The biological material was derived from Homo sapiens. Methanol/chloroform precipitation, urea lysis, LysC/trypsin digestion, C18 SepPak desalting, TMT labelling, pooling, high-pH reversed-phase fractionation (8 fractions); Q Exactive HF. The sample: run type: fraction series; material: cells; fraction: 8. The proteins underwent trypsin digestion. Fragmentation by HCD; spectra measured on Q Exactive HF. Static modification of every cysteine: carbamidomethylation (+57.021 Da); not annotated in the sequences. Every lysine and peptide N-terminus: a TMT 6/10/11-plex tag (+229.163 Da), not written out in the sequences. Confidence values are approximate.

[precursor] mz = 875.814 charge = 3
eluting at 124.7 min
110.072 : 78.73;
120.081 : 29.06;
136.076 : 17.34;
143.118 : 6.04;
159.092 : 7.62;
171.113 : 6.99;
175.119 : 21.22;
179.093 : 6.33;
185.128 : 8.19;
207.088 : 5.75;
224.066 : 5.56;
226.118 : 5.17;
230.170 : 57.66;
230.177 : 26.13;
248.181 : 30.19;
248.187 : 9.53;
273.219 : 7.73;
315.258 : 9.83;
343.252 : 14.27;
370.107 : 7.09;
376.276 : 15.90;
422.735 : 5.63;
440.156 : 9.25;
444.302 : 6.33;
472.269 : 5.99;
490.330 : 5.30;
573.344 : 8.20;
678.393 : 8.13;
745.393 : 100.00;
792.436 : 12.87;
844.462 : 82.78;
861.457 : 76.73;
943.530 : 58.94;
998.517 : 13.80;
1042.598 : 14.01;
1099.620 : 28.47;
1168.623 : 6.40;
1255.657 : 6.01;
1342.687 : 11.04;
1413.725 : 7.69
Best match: ITEGDVVVGIASSGLHS[Dehydrated]NGFSLVR (strong, 90%)
PTMs: dehydration on S17 | Chemical formula: C113[13C]4H190N31[15N]O36 | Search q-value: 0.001 | Source protein: Trifunctional purine biosynthetic protein adenosine-3 (GART, P22102) | Neutral mass: 2624.420 Da
Fragment annotation:
ion	m/z
b5	745.393
b6	844.462
imm. H	110.072
y8	861.457
b7	943.530
whole tag	230.170
imm. F	120.081
b9	1099.620
y1	175.119
b1	343.252
b8	1042.598
y9	998.517
y7	792.436
y13	1342.687
a1	315.258
b3	573.344
internal-IA	185.128
y6	678.393
y14	1413.725
internal-GI	171.113
y11	1168.623
internal-HS[Dehydrated]-CO	179.093
b2	444.302
internal-GI-CO	143.118
y12	1255.657
internal-HS[Dehydrated]	207.088